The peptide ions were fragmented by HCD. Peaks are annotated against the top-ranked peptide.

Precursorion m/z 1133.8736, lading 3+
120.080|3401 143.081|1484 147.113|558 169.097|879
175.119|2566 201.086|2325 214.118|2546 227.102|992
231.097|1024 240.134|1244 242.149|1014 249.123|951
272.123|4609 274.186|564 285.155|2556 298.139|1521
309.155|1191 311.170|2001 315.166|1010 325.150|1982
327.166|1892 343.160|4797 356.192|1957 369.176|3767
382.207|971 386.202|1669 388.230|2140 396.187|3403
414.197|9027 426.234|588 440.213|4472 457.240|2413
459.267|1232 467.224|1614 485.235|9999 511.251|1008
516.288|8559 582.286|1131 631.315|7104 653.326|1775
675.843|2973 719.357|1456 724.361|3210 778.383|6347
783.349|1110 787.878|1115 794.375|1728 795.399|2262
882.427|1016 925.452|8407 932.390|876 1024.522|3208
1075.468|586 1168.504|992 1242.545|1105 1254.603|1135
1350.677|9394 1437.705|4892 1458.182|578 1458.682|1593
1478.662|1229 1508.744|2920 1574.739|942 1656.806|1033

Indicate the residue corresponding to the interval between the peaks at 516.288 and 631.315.
The gap comes to 115.027. The residue that fits is asparagine (N) with deamidation, residue mass 115.027.

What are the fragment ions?
175.119 [y(1)]; 274.186 [y(2)]; 388.230 [y(3)]; 459.267 [y(4)]; 516.288 [y(5)]; 631.315 [y(6)]; 778.383 [y(7)]; 925.452 [y(8)]; 1024.522 [y(9)]; 1350.677 [y(12)]; 675.843 [y(12)²⁺]; 1437.705 [y(13)]; 719.357 [y(13)²⁺]; 1508.744 [y(14)]; 1458.182 [y(28)²⁺]; 201.086 [b(2)]; 272.123 [b(3)]; 343.160 [b(4)]; 414.197 [b(5)]; 485.235 [b(6)]; 582.286 [b(7)]; 653.326 [b(8)]; 724.361 [b(9)]; 795.399 [b(10)]; 882.427 [b(11)]; 325.150 [b(4)-H2O]; 396.187 [b(5)-H2O]; 467.224 [b(6)-H2O]; 1478.662 [b(17)-H2O]; 315.166 [a(4)]; 386.202 [a(5)]; 457.240 [a(6)]; 143.081 [internal AA]; 169.097 [internal AP]; 214.118 [internal NV]; 240.134 [internal AAP]; 249.123 [internal FT]; 285.155 [internal ANV]; 309.155 [internal PTQ-H2O]; 311.170 [internal AAAP]; 327.166 [internal PTQ]; 426.234 [internal PTQV]; 120.080 [immonium F]; 1458.682 [y(28)²⁺ 13C]

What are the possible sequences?
AEAAAAPAAASGPNQMSFTFASPTQVFFN[Deamidated]GANVR [0.99]

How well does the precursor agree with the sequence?
Calculated m/z 1133.8736 implies an error of 0.0 ppm.

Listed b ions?
b2, b3, b4, b5, b6, b7, b8, b9, b10 and b11.

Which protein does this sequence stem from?
ATP synthase F(1) complex subunit delta, mitochondrial (ATP5F1D, P30049), residues 23 to 56.